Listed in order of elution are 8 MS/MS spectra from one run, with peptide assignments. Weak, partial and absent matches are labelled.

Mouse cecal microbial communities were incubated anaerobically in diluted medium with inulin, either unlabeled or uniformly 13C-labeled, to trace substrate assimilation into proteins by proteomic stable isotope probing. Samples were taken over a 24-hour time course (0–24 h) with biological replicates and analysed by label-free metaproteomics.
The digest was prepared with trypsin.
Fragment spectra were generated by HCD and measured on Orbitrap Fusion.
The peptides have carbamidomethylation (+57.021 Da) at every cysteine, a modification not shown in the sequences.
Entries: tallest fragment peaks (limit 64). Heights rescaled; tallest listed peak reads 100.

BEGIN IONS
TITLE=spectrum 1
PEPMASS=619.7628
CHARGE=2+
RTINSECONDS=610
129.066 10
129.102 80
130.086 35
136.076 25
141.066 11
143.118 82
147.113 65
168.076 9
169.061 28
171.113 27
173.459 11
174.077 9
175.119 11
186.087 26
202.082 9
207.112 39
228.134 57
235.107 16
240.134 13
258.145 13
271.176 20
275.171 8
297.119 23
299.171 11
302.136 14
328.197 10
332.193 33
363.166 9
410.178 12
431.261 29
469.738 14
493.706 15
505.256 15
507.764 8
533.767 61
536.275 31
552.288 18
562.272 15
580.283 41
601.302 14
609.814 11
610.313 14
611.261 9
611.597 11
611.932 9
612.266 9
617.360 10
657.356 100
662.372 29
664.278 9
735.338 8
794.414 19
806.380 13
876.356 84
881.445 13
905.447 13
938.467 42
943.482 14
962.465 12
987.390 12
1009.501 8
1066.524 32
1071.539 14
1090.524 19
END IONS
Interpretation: unassigned
Several fragments fit a peptide of similar m/z: GLGAGSHPEVGQK/2 at m/z 618.82, with y1 at 147.11; b2 at 171.11; b3 at 228.13; y2 at 275.17; b4 at 299.17; y3 at 332.19; y4 at 431.26; b7 at 580.28; y6 at 657.36; y7 at 794.41; b9 at 806.38; y8 at 881.45; b10 at 905.45; y9 at 938.47; b11 at 962.47; y10 at 1009.50; y11 at 1066.52; b12 at 1090.52

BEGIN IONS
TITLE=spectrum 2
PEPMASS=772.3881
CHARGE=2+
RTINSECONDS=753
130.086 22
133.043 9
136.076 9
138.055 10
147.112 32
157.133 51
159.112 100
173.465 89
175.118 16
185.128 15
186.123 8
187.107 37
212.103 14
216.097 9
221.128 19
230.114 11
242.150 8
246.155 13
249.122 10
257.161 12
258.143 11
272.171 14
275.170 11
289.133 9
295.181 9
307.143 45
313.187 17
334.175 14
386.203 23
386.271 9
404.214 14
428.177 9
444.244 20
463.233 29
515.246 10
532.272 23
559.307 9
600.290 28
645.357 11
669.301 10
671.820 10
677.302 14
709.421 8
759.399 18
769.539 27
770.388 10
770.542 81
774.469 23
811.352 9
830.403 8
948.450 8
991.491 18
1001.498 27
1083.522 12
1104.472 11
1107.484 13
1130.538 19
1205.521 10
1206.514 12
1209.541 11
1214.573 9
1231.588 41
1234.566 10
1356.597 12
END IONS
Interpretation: unknown

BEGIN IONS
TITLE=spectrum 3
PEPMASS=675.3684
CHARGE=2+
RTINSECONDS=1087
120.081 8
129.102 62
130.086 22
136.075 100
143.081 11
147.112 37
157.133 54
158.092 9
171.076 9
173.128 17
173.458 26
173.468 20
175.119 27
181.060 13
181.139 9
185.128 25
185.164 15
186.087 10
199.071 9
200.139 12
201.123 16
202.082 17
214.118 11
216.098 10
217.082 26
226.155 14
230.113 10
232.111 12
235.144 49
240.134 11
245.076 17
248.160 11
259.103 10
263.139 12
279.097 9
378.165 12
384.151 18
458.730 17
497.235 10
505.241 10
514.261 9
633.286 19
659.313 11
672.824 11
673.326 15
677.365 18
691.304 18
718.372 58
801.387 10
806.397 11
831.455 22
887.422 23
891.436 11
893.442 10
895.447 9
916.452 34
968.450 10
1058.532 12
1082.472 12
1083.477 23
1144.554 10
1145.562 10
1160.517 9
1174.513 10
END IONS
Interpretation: unidentified

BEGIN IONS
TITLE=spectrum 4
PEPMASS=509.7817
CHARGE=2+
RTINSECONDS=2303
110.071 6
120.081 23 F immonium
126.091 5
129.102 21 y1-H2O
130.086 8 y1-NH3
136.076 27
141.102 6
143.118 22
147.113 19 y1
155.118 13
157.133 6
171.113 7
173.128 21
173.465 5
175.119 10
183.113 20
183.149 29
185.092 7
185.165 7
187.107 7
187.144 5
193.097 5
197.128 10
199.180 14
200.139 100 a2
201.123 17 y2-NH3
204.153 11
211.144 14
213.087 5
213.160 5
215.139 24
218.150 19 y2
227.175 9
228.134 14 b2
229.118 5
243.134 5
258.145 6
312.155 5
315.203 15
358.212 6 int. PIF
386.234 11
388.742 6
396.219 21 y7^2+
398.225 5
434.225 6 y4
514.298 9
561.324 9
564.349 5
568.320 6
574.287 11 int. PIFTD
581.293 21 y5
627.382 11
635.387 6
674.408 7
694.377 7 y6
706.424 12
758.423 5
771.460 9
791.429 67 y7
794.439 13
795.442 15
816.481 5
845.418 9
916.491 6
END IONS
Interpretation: NIPIFTDAK (confidence 95%)
Calculated mass: 1017.5495 Da
Stretches of unproven order: N1-I2, T6-D7
Likely interfering peptide: VGTMIEIPR/2 at m/z 508.28, with y1 at 175.12; b3 at 258.15; y4 at 514.30; y5 at 627.38; y6 at 758.42; y8 at 916.49

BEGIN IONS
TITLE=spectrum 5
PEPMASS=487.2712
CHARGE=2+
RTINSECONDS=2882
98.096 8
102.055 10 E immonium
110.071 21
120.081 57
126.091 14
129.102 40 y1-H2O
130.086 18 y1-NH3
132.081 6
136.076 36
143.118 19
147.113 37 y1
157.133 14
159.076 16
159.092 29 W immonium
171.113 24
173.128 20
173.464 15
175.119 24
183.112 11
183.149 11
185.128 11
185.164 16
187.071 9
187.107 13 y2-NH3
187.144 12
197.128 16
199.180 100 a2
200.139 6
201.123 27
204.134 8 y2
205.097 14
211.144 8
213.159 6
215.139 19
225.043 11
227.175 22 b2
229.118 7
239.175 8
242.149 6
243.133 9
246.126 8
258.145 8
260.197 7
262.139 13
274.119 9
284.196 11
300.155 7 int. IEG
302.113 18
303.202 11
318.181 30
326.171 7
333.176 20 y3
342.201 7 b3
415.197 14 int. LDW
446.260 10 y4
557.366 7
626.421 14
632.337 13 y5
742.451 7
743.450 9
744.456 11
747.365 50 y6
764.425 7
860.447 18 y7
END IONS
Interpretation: LLDWIEGK (confidence 98%)
Calculated mass: 972.5280 Da
Stretches of unproven order: none

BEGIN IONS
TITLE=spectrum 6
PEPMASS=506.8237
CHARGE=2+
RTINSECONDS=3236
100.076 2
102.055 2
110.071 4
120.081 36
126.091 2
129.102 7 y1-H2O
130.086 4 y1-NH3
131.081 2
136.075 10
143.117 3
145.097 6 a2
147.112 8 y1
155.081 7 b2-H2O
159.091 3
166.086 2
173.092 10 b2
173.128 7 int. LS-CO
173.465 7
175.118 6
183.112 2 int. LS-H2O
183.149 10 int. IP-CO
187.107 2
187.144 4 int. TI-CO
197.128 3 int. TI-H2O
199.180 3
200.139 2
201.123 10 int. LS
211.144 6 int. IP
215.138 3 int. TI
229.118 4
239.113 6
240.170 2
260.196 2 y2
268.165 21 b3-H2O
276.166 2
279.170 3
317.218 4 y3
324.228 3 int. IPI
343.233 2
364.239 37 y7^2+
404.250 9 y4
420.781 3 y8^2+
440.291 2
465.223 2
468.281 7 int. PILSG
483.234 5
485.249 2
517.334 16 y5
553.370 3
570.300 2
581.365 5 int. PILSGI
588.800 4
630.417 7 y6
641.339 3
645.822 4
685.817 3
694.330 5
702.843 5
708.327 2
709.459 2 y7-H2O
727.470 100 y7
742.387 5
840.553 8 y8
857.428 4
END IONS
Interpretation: ATIPILSGIK (confidence 99%)
Calculated mass: 1011.6328 Da
Stretches of unproven order: A1-T2

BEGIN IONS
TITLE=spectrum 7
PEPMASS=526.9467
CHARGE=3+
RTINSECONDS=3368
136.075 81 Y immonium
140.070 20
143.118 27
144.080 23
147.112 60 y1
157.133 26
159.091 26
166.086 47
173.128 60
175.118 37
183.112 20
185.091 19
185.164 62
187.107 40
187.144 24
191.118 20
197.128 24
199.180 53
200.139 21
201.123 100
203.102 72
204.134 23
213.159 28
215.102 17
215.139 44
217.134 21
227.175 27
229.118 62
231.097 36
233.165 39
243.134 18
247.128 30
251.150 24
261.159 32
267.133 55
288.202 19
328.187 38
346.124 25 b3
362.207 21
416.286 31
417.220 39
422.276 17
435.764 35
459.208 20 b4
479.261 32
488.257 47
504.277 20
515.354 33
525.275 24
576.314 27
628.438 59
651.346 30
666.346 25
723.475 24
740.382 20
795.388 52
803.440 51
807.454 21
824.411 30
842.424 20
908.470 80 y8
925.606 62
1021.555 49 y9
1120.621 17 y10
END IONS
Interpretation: EDTIVIEDALYAVK (confidence 50%)

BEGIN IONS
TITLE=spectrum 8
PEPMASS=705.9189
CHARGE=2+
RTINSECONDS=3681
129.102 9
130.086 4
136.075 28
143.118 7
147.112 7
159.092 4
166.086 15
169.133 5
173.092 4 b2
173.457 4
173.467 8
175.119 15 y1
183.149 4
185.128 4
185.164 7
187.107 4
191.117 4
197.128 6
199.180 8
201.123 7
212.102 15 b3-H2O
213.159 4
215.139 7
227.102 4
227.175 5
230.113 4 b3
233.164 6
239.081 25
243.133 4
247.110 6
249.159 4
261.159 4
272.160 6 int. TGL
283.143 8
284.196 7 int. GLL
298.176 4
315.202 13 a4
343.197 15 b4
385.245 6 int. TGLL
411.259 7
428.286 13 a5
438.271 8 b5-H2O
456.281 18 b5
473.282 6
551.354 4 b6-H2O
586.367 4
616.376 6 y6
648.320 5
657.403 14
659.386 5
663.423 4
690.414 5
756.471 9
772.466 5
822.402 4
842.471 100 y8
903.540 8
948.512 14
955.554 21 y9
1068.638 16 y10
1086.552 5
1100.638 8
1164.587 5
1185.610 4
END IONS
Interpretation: ATGLLIPESGILAR (confidence 99%)
Calculated mass: 1409.8242 Da
Stretches of unproven order: A1-T2, P7-E8, S9-A13